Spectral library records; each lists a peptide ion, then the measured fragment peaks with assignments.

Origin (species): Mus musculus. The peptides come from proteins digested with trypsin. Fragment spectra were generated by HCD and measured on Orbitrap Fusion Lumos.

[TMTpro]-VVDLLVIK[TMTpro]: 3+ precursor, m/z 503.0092
    120.081/2
    149.045/8
    167.055/10
    178.264/2
    185.165/10 (int LV-28)
    210.025/1
    213.160/2 (int LV)
    215.103/2 (int VD)
    221.084/2
    230.170/7
    232.177/1
    239.095/3
    239.162/2
    274.188/2
    281.051/6
    282.706/2 (y2(2+))
    287.126/2
    299.062/35
    305.214/7 (tag ion)
    309.693/2
    323.225/2
    341.017/1
    344.977/9
    359.028/6
    366.236/2
    376.288/6 (a1)
    388.288/3
    404.283/26 (b1)
    415.037/10
    418.299/3
    450.317/3
    451.320/82 (y1)
    461.303/1
    475.357/1 (a2)
    546.392/1 (y2-18)
    563.402/3
    564.404/73 (y2)
    617.377/4
    618.379/100 (b3)
    663.473/21 (y3)
    703.468/6 (a4)
    730.462/3
    731.463/97 (b4)
    776.560/1 (y4)
    816.554/4 (a5)
    843.544/2
    844.547/44 (b5)
    943.615/5 (b6)
Chance of being right: 99%

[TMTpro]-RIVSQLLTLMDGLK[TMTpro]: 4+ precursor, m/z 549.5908
    104.053/10 (M immonium)
    143.118/7
    149.131/3
    149.138/2
    149.145/6
    149.153/6
    149.159/3
    149.166/2
    158.964/2
    178.261/7
    184.073/3
    187.144/3
    217.136/2
    225.042/2
    230.170/5
    239.094/4
    240.134/2
    247.075/3 (int MD)
    282.706/3 (y2(2+))
    304.096/3 (int MDG)
    305.214/5 (tag ion)
    371.175/3
    388.287/3
    405.929/3
    428.289/2
    430.785/3
    444.783/10 (b5(2+))
    450.318/3
    451.320/100 (y1)
    461.951/2
    487.328/7
    501.325/24 (b6(2+))
    543.870/3
    546.361/3
    557.867/28 (b7(2+))
    564.404/8 (y2)
    577.309/4
    586.378/11
    594.395/3
    599.386/49 (b8-18(2+))
    608.391/53 (b8(2+))
    610.356/2
    621.425/11 (y3)
    642.433/2
    642.924/2
    645.425/10
    650.936/3
    655.928/14 (b9-18(2+))
    656.429/14 (b9-18(2+) iso1)
    664.933/22 (b9(2+))
    690.394/3
    718.442/3 (y4-18)
    730.957/2
    736.453/11 (y4)
    758.511/3
    787.968/9 (b11(2+))
    788.468/9 (b11(2+) iso1)
    816.478/9 (b12(2+))
    818.453/3
    1001.644/3 (b6)
    1114.726/3 (b7)
    1172.741/2
    1197.762/2 (b8-18)
    1215.765/4 (b8)
Chance of being right: 99%